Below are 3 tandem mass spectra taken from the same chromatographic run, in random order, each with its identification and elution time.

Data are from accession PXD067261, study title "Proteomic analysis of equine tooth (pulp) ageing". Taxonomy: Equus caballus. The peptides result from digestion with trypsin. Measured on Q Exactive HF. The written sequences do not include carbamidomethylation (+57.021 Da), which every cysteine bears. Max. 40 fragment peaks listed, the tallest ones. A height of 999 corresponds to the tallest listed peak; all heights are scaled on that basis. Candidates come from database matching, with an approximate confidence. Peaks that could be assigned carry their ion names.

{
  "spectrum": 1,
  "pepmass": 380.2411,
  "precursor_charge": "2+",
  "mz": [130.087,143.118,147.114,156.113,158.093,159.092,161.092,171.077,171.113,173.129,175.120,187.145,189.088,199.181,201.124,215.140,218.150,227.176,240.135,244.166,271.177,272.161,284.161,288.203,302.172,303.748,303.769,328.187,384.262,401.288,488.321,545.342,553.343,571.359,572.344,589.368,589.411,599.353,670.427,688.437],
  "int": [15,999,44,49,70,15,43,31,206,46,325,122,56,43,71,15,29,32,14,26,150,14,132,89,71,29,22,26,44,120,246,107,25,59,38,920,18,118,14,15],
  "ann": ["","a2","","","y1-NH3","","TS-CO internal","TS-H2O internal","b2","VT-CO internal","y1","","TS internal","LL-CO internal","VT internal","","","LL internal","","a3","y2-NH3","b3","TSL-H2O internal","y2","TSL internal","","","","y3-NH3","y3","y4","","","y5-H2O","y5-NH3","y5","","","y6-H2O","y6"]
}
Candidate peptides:
- AVTSLLR, 99%
RT: 34.1 min

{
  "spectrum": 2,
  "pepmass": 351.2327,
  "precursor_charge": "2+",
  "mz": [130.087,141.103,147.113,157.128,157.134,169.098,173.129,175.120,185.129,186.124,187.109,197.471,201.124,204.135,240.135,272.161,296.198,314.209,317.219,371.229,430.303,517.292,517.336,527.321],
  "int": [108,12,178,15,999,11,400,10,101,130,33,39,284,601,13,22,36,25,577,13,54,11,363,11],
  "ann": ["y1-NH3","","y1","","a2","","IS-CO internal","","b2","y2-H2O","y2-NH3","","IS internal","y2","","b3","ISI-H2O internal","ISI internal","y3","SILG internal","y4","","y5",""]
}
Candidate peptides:
- AISILGK, 98%
RT: 36.7 min

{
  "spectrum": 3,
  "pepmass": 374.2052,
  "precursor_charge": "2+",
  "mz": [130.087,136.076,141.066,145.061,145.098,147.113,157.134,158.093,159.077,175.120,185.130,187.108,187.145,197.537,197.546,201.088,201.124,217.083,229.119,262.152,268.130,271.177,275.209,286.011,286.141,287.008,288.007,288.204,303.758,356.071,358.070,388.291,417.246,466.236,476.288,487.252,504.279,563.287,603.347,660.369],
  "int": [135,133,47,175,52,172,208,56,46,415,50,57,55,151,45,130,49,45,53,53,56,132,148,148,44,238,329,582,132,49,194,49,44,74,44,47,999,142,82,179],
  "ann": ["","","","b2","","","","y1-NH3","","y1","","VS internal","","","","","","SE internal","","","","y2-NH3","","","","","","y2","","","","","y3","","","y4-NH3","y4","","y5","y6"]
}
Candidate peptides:
- SGVSEIR, 99%
RT: 20.8 min